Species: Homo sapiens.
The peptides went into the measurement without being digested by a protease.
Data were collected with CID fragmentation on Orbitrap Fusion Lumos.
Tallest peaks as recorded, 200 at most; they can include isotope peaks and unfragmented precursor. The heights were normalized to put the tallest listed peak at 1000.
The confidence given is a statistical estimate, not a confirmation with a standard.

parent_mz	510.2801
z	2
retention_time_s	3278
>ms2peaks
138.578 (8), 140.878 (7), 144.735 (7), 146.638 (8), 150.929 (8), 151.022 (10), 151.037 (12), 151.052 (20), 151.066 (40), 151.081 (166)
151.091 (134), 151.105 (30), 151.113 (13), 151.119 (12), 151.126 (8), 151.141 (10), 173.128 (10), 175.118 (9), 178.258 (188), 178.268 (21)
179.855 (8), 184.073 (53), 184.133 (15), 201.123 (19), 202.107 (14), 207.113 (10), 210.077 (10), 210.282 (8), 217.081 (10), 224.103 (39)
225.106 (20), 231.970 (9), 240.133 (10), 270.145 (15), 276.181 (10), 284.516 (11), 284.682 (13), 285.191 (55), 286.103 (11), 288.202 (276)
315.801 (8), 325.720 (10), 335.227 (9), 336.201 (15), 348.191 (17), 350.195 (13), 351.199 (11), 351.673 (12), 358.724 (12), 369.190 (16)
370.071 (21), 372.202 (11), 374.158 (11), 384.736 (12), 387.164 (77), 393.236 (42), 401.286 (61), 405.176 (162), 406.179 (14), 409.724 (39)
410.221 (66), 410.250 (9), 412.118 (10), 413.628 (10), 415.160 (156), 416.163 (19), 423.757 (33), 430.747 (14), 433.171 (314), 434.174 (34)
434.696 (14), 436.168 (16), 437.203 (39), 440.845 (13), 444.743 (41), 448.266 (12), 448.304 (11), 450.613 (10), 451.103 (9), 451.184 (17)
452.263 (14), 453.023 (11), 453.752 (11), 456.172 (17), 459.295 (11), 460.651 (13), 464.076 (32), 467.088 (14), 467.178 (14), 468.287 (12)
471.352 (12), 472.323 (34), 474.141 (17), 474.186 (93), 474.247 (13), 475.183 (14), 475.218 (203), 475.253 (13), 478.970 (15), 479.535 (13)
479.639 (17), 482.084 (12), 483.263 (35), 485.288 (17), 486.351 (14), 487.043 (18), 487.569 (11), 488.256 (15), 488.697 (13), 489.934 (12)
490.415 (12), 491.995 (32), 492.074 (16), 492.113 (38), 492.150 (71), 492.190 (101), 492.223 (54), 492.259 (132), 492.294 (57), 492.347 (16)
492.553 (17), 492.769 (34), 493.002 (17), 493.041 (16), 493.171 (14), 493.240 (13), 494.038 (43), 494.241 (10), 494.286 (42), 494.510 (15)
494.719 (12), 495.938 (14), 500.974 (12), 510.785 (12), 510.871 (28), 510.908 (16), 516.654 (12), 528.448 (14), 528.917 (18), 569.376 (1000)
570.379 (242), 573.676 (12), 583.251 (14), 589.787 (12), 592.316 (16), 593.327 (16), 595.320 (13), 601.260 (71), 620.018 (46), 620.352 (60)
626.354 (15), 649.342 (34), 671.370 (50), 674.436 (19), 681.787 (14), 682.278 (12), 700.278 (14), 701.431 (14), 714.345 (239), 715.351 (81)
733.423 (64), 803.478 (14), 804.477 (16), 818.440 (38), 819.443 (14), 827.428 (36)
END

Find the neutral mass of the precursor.
Evaluating 2 × (m/z − 1.00728) gives 1018.546 Da.

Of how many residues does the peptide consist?
The peptide is 9 residues long.

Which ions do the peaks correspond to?
175.118: y1 +R
288.202: y2 +L
401.286: y3 +I
472.323: y4 +A
569.376: y5 +P
285.191: y5²⁺
358.724: y6²⁺ +F
803.478: y7 +S
217.081: b2 +ES
451.184: b4 +SF
393.236: y7-H2O²⁺
286.103: b3-H2O
433.171: b4-H2O
601.260: b6-H2O
714.345: b7-H2O
827.428: b8-H2O
434.174: b4-H2O+i
570.379: y5+i
715.351: b7-H2O+i

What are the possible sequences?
{"ESSFPAILR": "99%"}

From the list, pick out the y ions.
y1, y2, y3, y4, y5, y6 and y7.

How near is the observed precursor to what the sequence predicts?
Since the calculated m/z is 510.2796, the error works out to +0.9 ppm.

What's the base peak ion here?
That's y5 at m/z 569.376, in other words the last 5 residues (PAILR), charge 1+.

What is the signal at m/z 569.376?
The annotation at m/z 569.376 is y5, which stands for the last 5 residues (PAILR), charge 1+.